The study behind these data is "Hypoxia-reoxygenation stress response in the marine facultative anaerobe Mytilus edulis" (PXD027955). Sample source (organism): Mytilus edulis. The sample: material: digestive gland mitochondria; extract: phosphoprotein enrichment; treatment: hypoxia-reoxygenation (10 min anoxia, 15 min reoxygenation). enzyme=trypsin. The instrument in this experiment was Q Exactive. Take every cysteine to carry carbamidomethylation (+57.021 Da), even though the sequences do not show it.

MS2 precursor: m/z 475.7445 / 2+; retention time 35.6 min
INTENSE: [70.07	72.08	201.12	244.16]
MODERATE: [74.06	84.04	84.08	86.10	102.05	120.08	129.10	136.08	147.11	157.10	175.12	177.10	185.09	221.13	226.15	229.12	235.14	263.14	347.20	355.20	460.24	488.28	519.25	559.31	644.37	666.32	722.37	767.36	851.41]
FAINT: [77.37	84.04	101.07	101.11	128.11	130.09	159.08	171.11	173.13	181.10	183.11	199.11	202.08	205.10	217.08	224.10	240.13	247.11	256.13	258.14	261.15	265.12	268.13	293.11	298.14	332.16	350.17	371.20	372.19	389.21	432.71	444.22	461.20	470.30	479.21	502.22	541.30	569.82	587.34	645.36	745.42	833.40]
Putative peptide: VEYVSEPK, probability 0.99
Molecular formula: C43H67N9O15; Mass error: -1.3 ppm; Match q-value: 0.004; Taxon: Mytilus edulis; Observed mass: 949.474 Da; Residues the ladder does not order: S5-E6
Ions assigned:
147.11 y_1
244.16 y_2
460.24 y_4
559.31 y_5
722.37 y_6
851.41 y_7
229.12 b_2
129.10 y_1-H2O
130.09 y_1-NH3
226.15 y_2-H2O
355.20 y_3-H2O
541.30 y_5-H2O
833.40 y_7-H2O
201.12 a_2
217.08 int(SE)
235.14 int(YV-CO)
263.14 int(YV)
265.12 int(EY-CO)
293.11 int(EY)
332.16 int(YVS-H2O)
350.17 int(YVS)
70.07 imm(P)
72.08 imm(V)
84.04 imm(E-H2O)
84.08 imm(K-NH3)
101.11 imm(K)
102.05 imm(E)
136.08 imm(Y)
Looks chimeric with: SPTFGDATR [z=2] - y_1 175.12, b_2 185.09, y_3 347.20, y_5 519.25, y_6 666.32, y_7 767.36